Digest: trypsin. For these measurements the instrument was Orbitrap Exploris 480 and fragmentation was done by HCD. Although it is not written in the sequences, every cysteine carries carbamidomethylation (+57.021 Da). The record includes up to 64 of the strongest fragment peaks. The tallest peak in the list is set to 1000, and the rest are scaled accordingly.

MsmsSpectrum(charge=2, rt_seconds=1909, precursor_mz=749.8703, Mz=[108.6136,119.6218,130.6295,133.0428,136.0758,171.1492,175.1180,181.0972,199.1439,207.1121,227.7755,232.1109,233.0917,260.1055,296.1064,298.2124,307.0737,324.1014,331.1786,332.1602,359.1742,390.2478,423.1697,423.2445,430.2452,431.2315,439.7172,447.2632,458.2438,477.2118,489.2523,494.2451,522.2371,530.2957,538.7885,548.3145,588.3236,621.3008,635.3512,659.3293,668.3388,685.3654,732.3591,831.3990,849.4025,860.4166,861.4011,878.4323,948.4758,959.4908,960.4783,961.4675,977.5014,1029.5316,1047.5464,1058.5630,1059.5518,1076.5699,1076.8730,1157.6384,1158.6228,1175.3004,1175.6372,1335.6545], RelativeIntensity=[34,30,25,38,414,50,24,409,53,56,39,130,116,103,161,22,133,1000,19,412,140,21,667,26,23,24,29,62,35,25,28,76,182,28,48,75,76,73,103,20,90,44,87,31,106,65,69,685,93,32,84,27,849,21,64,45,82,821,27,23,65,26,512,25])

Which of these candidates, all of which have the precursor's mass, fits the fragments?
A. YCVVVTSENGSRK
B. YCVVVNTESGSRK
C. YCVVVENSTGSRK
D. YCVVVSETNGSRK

Final answer: C, YCVVVENSTGSRK. Tally of matched b and y ions: 16 for A, 16 for B, 18 for C and 16 for D.

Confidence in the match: 0.99
Fragment ions:
y3	390.2478
y4	447.2632
y5	548.3145
y6	635.3512
y8	878.4323
y8++	439.7172
y9	977.5014
y9++	489.2523
y10	1076.5699
y10++	538.7885
y11	1175.6372
y11++	588.3236
y12	1335.6545
y12++	668.3388
b2	324.1014
b3	423.1697
b4	522.2371
b5	621.3008
y4-NH3	430.2452
y7-NH3	732.3591
y8-H2O	860.4166
y8-NH3	861.4011
y9-H2O	959.4908
y9-NH3	960.4783
y10-H2O	1058.5630
y10-NH3	1059.5518
y11-H2O	1157.6384
y11-NH3	1158.6228
y12-H2O++	659.3293
a2	296.1064
a4	494.2451
int(VV-CO)	171.1492
int(VV)	199.1439
int(CV-CO)	232.1109
int(CV)	260.1055
int(VVV)	298.2124
int(CVV)	359.1742
int(CVVV)	458.2438
immonium C(cam)	133.0428
immonium Y	136.0758